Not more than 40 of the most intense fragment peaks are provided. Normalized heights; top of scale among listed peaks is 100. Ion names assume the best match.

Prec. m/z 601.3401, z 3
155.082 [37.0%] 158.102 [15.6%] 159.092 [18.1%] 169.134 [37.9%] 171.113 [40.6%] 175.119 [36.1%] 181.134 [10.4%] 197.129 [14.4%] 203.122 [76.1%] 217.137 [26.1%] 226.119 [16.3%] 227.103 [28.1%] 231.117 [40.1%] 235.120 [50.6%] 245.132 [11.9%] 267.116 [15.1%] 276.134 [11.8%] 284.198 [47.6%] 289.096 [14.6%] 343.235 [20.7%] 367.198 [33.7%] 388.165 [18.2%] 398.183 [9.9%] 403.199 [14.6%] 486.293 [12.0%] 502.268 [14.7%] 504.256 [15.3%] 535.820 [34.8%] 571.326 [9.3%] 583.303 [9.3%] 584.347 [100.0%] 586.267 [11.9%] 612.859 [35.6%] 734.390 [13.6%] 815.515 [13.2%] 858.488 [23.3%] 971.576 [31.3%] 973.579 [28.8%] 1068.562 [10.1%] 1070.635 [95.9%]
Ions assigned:
584.347,y11^2
1070.635,y10
284.198,b3
171.113,b2
175.119,y1
612.859,y12^2
535.820,y10^2
973.579,y9
815.515,y7
Shortlist: {"GILMYGPPGTGK[Carbamidomethyl]TLIAR": "65%", "anything else": "35%"}

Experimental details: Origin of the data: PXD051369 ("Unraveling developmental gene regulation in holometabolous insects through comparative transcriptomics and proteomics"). The origin of the sample is Bombyx mori. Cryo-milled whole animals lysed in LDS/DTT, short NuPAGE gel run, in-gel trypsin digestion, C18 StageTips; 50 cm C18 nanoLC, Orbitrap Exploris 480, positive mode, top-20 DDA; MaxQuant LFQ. The proteins underwent trypsin digestion. The spectra come from Orbitrap Exploris 480, and fragmentation was by HCD.